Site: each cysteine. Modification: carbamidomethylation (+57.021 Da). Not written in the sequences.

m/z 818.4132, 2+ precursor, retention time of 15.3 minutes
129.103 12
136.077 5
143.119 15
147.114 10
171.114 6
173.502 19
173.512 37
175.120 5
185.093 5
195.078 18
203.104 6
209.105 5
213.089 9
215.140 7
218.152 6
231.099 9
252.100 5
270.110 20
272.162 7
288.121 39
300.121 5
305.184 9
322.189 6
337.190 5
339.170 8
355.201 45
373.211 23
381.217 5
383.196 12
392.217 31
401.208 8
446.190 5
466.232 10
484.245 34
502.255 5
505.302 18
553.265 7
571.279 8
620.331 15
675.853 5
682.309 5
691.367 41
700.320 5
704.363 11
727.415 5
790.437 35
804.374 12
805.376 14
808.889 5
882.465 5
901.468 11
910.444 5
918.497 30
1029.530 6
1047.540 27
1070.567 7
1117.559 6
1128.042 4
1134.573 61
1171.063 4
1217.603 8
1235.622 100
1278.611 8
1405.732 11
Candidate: ETGITSEQVADISSAK
Certainty: near certain, 99%
Alternative assignments: n/a
Chemical formula: C67H114N18O29
Mass error: +7.3 ppm
Bonds covered: 14 of 15
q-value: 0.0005
Observed mass: 1634.812 Da
Order not shown by the fragments: E1-T2
Assignments:
129.103  y1-H2O
143.119  internal GI-CO
147.114  y1
171.114  internal GI
203.104  a2
213.089  b2-H2O
215.140  internal IT
218.152  y2
231.099  b2
270.110  b3-H2O
272.162  internal TGI
288.121  b3
305.184  y3
373.211  a4
383.196  b4-H2O
392.217  y4
401.208  b4
446.190  internal TSEQ
484.245  b5-H2O
502.255  b5
505.302  y5
571.279  b6-H2O
620.331  y6
691.367  y7
700.320  b7-H2O
790.437  y8
901.468  y9-NH3
918.497  y9
1029.530  y10-H2O
1047.540  y10
1134.573  y11
1217.603  y12-H2O
1235.622  y12
1405.732  y14

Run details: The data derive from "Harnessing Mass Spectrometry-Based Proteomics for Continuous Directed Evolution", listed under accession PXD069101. organism=Saccharomyces cerevisiae. The sample: method: nano C18 LC, Orbitrap Fusion DDA, label-free. The proteins underwent trypsin digestion. Fragmentation method: HCD.